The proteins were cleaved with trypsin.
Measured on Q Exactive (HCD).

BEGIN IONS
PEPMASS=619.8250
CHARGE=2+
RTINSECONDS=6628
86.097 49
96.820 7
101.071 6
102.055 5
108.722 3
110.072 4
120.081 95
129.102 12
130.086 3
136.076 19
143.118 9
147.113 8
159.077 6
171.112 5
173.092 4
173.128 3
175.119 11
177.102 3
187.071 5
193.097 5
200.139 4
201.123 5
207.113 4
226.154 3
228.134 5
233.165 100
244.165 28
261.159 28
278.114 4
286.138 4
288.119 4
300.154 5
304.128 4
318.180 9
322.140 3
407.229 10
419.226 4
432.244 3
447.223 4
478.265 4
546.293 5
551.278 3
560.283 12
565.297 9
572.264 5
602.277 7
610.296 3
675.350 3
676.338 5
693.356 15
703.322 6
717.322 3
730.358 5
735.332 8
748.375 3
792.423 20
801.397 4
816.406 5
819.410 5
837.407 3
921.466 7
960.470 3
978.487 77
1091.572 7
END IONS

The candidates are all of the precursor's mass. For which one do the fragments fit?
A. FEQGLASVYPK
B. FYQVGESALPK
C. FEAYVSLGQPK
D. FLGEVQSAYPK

Choose D, FLGEVQSAYPK. Ion matches (b and y): 5 for A, 4 for B, 5 for C and 14 for D.

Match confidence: 99%
Annotated peaks: y1+ at 147.113, y2+ at 244.165, y3+ at 407.229, y4+ at 478.265, y5+ at 565.297, y6+ at 693.356, y7+ at 792.423, y8+ at 921.466, y9+ at 978.487, y10+ at 1091.572, b2+ at 261.159, b3+ at 318.180, b4+ at 447.223, b5+ at 546.293, y1-H2O+ at 129.102, y1-NH3+ at 130.086, y2-H2O+ at 226.154, y6-H2O+ at 675.350, y9-H2O+ at 960.470, a2+ at 233.165, a4+ at 419.226, internal LG-CO at 143.118, internal SA at 159.077, internal LG at 171.112, internal GE at 187.071, internal VQ-CO at 200.139, internal VQ at 228.134, internal GEV at 286.138, internal LGE at 300.154, internal SAY-H2O at 304.128, internal SAY at 322.140, imm L/I at 86.097, imm Q at 101.071, imm E at 102.055, imm F at 120.081, imm Y at 136.076